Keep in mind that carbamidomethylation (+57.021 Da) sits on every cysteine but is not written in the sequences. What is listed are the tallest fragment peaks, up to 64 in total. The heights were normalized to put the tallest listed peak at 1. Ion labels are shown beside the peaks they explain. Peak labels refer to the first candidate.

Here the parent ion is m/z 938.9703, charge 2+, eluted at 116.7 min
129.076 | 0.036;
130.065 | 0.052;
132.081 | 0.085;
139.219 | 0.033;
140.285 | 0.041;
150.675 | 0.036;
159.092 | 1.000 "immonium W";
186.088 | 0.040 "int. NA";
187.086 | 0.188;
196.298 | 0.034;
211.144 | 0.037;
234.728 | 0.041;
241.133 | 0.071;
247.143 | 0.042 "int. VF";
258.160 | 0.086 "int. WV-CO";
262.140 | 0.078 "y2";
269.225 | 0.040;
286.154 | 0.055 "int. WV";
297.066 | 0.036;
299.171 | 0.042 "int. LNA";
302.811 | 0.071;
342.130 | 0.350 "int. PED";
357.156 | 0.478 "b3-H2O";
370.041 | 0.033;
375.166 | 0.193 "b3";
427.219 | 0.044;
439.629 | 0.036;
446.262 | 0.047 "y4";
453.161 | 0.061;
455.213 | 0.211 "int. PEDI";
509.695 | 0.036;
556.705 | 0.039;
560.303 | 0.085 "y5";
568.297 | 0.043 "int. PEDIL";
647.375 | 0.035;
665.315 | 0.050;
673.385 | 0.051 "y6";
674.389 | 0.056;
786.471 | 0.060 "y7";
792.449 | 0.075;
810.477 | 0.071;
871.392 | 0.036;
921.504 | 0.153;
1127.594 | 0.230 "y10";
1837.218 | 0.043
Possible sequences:
#1 STWVFEPEDILNALDK	90%
Formula: C86H129N19O28; Precursor error: +0.3 ppm; Share of listed intensity explained: 66%; From protein: Alanine/arginine aminopeptidase (AAP1, P37898); Position in protein: 601-616; Measured neutral mass: 1875.926 Da

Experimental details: Origin (species): Saccharomyces cerevisiae. Experimental condition: medium: YPD. The protease used was trypsin. Measurements were performed with Q Exactive HF as the instrument.